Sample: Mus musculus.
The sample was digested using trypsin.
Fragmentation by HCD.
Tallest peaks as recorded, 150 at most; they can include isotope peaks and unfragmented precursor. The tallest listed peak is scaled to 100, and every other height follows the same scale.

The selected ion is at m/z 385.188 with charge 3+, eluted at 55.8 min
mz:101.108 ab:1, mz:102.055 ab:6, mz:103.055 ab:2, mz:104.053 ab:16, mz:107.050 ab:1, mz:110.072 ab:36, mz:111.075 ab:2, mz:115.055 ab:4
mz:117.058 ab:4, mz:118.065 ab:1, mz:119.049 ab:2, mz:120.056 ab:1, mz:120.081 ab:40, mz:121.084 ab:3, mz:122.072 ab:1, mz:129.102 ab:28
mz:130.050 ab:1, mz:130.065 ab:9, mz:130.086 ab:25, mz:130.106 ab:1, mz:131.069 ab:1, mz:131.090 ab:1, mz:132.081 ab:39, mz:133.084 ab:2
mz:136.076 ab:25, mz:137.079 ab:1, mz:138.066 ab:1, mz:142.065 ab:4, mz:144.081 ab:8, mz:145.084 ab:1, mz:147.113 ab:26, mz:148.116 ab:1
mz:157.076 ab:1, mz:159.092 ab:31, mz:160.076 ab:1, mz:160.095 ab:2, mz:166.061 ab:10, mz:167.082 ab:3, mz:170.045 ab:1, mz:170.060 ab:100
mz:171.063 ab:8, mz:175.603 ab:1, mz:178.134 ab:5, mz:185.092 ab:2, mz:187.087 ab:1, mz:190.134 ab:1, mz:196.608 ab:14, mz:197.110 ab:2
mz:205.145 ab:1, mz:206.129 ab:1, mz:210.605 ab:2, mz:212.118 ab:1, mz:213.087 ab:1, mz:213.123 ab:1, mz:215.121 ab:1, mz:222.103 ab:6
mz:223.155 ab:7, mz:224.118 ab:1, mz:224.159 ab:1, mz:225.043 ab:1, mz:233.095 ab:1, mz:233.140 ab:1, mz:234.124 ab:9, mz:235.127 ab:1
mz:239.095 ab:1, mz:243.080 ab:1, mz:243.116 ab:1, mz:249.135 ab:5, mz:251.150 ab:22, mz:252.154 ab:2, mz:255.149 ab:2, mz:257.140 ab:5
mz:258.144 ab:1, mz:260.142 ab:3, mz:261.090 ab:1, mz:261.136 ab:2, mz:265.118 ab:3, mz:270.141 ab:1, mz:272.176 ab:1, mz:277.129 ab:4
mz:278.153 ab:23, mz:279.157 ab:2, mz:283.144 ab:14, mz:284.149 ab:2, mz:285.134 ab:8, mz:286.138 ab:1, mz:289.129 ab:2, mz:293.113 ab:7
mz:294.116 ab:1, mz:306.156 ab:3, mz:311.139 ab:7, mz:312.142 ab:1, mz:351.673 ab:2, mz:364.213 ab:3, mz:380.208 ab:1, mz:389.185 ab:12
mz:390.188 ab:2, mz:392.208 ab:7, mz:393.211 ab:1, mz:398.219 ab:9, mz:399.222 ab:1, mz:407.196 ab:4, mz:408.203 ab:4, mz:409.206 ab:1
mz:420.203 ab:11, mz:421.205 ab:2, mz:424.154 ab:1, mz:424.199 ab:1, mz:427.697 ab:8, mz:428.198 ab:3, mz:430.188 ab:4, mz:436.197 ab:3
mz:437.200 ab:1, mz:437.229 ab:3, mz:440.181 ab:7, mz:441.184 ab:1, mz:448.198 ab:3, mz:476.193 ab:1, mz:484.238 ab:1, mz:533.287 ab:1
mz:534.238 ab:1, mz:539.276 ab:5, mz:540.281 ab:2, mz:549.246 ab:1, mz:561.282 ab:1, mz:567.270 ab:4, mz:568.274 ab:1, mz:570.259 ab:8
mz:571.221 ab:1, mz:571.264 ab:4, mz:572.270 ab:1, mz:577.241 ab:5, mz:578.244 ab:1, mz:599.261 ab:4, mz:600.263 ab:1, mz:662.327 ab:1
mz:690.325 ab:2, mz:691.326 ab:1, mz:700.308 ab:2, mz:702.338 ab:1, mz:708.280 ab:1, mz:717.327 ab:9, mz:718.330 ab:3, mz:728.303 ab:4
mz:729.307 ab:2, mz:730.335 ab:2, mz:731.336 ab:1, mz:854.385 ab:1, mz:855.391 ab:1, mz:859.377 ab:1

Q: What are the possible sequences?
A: WLHFYEMK
Confidence: 99%

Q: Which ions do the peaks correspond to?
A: {"120.081": "Imm-F", "110.072": "Imm-H", "159.092": "Imm-W", "129.102": "y1-H2O", "147.113": "y1", "136.076": "Imm-Y", "130.086": "y1-NH3", "278.153": "y2", "104.053": "Imm-M", "389.185": "y3-H2O", "398.219": "LHF internal", "717.327": "y5", "570.259": "y4", "427.697": "y6^2", "440.181": "FYE internal", "102.055": "Imm-E", "577.241": "HFYE internal", "571.264": "y4 isotope", "407.196": "y3", "260.142": "y2-H2O", "121.084": "Imm-F isotope", "428.198": "y6^2 isotope", "718.330": "y5 isotope", "448.198": "HFY internal", "437.229": "b3", "160.095": "Imm-W isotope", "390.188": "y3-H2O isotope", "279.157": "y2 isotope", "111.075": "Imm-H isotope", "578.244": "HFYE internal isotope", "399.222": "LHF internal isotope", "137.079": "Imm-Y isotope", "854.385": "y6", "561.282": "LHFY internal", "148.116": "y1 isotope", "131.090": "y1-NH3 isotope", "101.108": "Imm-K", "441.184": "FYE internal isotope", "424.154": "YEM internal", "572.270": "y4 2nd isotope", "272.176": "a2", "571.221": "FYEM internal", "855.391": "y6 isotope", "484.238": "y7^2"}

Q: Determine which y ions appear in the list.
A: y1, y2, y3, y4, y5, y6 and y7.